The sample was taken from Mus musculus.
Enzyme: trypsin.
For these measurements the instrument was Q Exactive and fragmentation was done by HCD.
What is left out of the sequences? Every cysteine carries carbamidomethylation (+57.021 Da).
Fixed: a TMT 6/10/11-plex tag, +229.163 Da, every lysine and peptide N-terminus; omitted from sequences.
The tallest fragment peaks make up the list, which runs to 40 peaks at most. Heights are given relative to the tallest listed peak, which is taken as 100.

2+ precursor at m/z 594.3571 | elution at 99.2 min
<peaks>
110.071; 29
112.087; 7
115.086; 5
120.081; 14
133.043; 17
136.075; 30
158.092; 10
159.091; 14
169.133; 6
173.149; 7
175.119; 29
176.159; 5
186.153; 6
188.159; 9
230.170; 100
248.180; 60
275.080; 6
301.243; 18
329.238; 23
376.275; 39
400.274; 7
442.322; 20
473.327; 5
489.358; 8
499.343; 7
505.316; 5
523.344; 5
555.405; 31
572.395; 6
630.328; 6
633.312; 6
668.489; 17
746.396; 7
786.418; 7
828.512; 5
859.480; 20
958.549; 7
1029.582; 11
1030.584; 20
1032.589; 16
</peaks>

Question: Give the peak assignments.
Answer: 112.087: Imm-R-NH3; 133.043: Imm-C(cam); 158.092: y1-NH3; 175.119: y1; 230.170: cleaved tag; 301.243: a1; 329.238: b1; 442.322: b2; 555.405: b3; 633.312: y5; 668.489: b4; 746.396: y6; 828.512: b5; 859.480: y7

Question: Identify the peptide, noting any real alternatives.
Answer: {"VLLLCNAR": 0.99}

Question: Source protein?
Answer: 85/88 kDa calcium-independent phospholipase A2 (Pla2g6, P97819), residues 238 to 245.

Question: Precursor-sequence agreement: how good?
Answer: -5.3 ppm, based on a calculated m/z of 594.3602.

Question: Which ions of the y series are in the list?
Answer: y1, y5, y6 and y7.